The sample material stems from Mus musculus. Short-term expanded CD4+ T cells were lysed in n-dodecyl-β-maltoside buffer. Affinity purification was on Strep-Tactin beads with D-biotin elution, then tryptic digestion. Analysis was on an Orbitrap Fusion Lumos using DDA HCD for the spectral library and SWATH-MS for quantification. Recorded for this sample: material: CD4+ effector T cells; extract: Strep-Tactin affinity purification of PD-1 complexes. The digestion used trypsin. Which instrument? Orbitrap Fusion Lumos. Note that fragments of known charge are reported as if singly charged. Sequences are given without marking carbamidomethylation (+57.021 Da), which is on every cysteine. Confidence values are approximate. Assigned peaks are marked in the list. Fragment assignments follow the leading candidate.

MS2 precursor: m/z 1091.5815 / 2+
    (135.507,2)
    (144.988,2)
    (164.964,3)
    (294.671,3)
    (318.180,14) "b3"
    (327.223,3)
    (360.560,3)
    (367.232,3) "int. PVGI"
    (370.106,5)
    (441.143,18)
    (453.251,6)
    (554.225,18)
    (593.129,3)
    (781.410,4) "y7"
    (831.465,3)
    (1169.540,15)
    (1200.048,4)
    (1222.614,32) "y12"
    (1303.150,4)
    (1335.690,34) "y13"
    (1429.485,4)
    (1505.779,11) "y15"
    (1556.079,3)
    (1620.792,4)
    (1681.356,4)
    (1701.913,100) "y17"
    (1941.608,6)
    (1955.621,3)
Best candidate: IFGYPVGIIGNNGVLFSESAK
Probability correct: 90%
Close rivals: none found
Monoisotopic mass: 2181.1470 Da
Backbone bonds with an ion: 6 of 20
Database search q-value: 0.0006
Source protein: Methylcrotonoyl-CoA carboxylase beta chain, mitochondrial (Mccc2, Q3ULD5)
Protein's organism: Mus musculus
Order not shown by the fragments: I1-G3, P5-V6, G7-I8, G10-V14, L15-K21